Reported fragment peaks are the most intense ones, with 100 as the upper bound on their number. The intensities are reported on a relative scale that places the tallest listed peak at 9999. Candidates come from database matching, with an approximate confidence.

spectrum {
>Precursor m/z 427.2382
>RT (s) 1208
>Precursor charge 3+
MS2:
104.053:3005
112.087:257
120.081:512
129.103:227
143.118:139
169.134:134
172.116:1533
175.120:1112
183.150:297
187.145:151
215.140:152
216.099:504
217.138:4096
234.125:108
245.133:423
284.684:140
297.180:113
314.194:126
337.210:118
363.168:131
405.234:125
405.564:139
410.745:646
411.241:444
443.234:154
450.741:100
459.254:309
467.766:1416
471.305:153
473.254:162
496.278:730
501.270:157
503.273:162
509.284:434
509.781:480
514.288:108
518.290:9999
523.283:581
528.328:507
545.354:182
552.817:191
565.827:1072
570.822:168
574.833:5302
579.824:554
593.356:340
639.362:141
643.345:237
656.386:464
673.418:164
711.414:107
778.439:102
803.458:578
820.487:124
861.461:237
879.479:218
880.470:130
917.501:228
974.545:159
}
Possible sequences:
* MLTNFQTIRR, near certain
Formula: C55H94N18O15S
Precursor neutral mass: 1278.693 Da
Peptide ends: one end was not made by the enzyme
Order not fixed by the main ion series: T7-R9
Fragment ions:
m/z 104.053: imm(M)
m/z 112.087: imm(R-NH3)
m/z 120.081: imm(F)
m/z 175.120: y_1
m/z 187.145: internal-LT-CO
m/z 215.140: internal-LT
m/z 216.099: internal-TN
m/z 217.138: a_2
m/z 245.133: b_2
m/z 314.194: y_2-NH3
m/z 337.210: y_5++
m/z 363.168: internal-TNF
m/z 410.745: y_6++
m/z 459.254: y_7-NH3++
m/z 467.766: y_7++
m/z 509.284: y_8-H2O++
m/z 509.781: y_8-NH3++
m/z 518.290: y_8++
m/z 528.328: y_4-NH3
m/z 545.354: y_4
m/z 565.827: y_9-H2O++
m/z 574.833: y_9++
m/z 656.386: y_5-NH3
m/z 673.418: y_5
m/z 803.458: y_6-NH3
m/z 820.487: y_6
m/z 917.501: y_7-NH3

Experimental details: Species: Desulfofundulus sp. TPOSR. Recorded for this sample: strain: TPOSR (DSM 110707); genome: GCF_011393055.1; material: cells; treatment: lactate (20 mM) as electron donor; time: mid-exponential phase. The protease here was trypsin. Fragment spectra were generated by HCD and measured on Orbitrap Exploris 480.